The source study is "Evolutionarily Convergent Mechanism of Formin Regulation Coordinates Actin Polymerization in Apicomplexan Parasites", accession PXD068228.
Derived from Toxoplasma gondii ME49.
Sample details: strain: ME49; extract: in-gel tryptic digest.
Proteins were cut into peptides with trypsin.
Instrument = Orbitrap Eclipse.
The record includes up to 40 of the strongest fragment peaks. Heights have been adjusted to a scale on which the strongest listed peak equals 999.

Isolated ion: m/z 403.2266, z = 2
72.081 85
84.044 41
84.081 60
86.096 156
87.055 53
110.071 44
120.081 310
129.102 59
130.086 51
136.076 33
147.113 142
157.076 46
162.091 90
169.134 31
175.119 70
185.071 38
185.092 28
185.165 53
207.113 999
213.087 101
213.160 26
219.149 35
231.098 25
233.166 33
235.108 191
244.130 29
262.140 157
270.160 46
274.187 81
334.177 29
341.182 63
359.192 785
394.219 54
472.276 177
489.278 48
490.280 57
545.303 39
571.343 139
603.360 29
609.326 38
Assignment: SFVLPDK (near certain, 99%)
Mods: none
Elemental formula: C38H60N8O11
Calculated monoisotopic mass: 804.4382 Da
Error: +0.6 ppm
Share of listed intensity explained: 81%
Bonds covered: 5 of 6
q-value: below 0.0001
Source protein: Heat shock protein HSP28 (HSP28, S8F5A4)
Protein's organism: Toxoplasma gondii
Neutral mass: 804.439 Da
Order not fixed by the main ion series: S1-F2
Assigned peaks: 72.081 [imm V] | 84.081 [imm K-NH3] | 86.096 [imm L/I] | 120.081 [imm F] | 129.102 [y1-H2O] | 130.086 [y1-NH3] | 147.113 [y1] | 185.092 [PD-CO internal] | 185.165 [VL-CO internal] | 207.113 [a2] | 213.087 [PD internal] | 213.160 [VL internal] | 235.108 [b2] | 244.130 [y2-H2O] | 262.140 [y2] | 334.177 [b3] | 341.182 [y3-H2O] | 359.192 [y3] | 394.219 [precursor-H2O++] | 472.276 [y4] | 571.343 [y5]